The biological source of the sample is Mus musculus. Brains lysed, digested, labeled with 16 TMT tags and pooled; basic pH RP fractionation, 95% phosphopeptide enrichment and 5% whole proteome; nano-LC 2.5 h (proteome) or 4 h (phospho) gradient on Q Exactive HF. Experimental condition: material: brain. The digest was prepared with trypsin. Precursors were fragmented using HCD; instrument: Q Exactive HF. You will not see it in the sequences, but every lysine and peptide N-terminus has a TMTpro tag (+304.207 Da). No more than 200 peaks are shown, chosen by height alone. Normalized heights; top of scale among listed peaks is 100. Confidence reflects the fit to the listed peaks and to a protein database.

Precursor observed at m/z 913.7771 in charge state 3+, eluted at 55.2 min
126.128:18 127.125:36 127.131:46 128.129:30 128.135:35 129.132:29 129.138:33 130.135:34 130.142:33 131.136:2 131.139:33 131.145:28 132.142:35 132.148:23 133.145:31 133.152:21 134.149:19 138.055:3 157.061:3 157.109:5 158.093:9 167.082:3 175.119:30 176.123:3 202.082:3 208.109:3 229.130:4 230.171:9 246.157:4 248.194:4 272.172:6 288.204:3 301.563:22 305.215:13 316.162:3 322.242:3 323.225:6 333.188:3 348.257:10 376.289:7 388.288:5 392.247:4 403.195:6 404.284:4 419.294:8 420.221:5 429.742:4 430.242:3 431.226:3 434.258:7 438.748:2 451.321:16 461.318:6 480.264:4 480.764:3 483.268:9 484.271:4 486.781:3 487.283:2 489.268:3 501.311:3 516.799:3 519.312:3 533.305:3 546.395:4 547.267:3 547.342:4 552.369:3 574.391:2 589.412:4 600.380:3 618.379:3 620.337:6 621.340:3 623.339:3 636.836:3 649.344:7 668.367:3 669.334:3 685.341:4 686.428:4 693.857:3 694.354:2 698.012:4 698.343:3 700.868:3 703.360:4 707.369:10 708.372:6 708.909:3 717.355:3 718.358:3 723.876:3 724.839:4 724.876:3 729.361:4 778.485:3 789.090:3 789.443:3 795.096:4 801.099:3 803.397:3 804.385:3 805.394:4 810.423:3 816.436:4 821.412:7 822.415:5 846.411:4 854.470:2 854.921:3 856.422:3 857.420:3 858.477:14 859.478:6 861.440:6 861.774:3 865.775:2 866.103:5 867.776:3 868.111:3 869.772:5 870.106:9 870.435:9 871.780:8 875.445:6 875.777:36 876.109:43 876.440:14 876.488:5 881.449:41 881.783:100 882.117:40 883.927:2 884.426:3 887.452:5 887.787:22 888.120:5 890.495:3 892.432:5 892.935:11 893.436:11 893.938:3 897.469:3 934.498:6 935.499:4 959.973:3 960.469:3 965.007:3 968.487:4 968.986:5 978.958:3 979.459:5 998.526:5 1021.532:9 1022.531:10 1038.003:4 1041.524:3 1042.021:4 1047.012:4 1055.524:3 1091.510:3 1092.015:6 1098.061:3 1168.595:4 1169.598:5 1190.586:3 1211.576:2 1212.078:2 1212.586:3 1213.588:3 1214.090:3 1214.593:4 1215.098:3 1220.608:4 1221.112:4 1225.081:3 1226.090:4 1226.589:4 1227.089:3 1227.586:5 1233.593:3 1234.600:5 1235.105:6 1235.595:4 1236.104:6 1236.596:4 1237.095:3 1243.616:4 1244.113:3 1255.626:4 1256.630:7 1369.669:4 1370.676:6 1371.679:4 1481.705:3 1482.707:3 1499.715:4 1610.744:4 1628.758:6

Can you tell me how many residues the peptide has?
It has 22 residues.

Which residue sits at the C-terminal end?
The residue is arginine (R).

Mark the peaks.
175.119 (y1 +R); 246.157 (y2 +A); 333.188 (y3 +S); 420.221 (y4 +S); 533.305 (y5 +I); 620.337 (y6 +S); 707.369 (y7 +S); 821.412 (y8 +N); 934.498 (y9 +L); 1021.532 (y10 +S); 1168.595 (y11 +F); 1255.626 (y12 +S); 1369.669 (y13 +N); 685.341 (y13++); 892.432 (y16++ +REE); 461.318 (b1 +R); 157.109 (y1-H2O); 158.093 (y1-NH3); 229.130 (y2-NH3); 316.162 (y3-NH3); 403.195 (y4-NH3); 803.397 (y8-H2O); 804.385 (y8-NH3); 1610.744 (y15-NH3); 883.927 (y16-NH3++); 501.311 (b2-NH3); 600.380 (b3-NH3); 686.428 (b4-H3PO4); 858.477 (b6-H3PO4); 429.742 (b6-H3PO4++); 636.836 (b9-H3PO4++); 693.857 (b10-H3PO4++); 589.412 (a3); 305.215 (tag ion); 126.128 (reporter); 127.125 (reporter); 127.131 (reporter); 128.129 (reporter); 128.135 (reporter); 129.132 (reporter); 129.138 (reporter); 130.135 (reporter); 130.142 (reporter); 131.136 (reporter); 131.139 (reporter); 131.145 (reporter); 132.142 (reporter); 132.148 (reporter); 133.145 (reporter); 133.152 (reporter); 134.149 (reporter); 176.123 (y1 isotope); 430.242 (b6-H3PO4++ isotope); 621.340 (y6 isotope); 694.354 (b10-H3PO4++ isotope); 708.372 (y7 isotope); 822.415 (y8 isotope); 859.478 (b6-H3PO4 isotope); 884.426 (y16-NH3++ isotope); 935.499 (y9 isotope); 1022.531 (y10 isotope); 1169.598 (y11 isotope); 1370.676 (y13 isotope); 1371.679 (y13 2nd isotope)

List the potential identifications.
- RGVS(+79.97)GDREENSFSLNSSISSAR 0.99

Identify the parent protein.
Microtubule-associated protein 2 (Map2, P20357), residues 1557 to 1578.

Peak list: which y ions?
y1, y2, y3, y4, y5, y6, y7, y8, y9, y10, y11, y12, y13 and y16.

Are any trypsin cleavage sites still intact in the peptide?
The enzyme failed to cut after R1 and R7, giving a count of 2.

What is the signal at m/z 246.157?
That peak, m/z 246.157, is y2: the last 2 residues (AR), charge 1+.